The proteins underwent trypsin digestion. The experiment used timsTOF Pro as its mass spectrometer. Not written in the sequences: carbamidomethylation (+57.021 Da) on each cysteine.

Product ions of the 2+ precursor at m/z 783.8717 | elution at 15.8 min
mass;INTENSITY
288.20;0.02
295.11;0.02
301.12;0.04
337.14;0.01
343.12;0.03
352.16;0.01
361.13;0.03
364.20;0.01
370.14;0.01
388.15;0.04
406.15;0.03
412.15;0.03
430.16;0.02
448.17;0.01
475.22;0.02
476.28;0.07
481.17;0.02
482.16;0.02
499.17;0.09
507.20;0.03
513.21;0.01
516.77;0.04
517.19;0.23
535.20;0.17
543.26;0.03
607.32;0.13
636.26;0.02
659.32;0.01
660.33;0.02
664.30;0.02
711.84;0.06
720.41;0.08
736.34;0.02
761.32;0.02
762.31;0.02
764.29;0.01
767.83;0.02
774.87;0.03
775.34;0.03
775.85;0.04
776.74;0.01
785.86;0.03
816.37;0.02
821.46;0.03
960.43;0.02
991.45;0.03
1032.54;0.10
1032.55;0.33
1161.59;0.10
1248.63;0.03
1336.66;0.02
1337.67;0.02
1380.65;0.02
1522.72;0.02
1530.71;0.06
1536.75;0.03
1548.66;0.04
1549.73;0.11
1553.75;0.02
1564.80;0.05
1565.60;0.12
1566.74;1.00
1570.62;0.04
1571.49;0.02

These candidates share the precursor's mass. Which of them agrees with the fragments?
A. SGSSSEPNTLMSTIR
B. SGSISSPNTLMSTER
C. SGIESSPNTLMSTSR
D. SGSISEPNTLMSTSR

A, peptide SGSSSEPNTLMSTIR. Matched fragment ions of the b and y series: 13 for A, 1 for B, 1 for C and 1 for D.

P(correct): 0.99
Annotated peaks: 1566.74: precursor; 1032.55: y9; 517.19: b6-18; 535.20: b6; 607.32: y5; 1161.59: y10; 720.41: y6; 476.28: y4; 711.84: y13(2+); 516.77: y9(2+); 388.15: b5-18; 301.12: b4-18; 1248.63: y11; 774.87: precursor-18(2+); 507.20: a6; 406.15: b5; 821.46: y7; 288.20: y2; 960.43: b10; 659.32: y12-18(2+)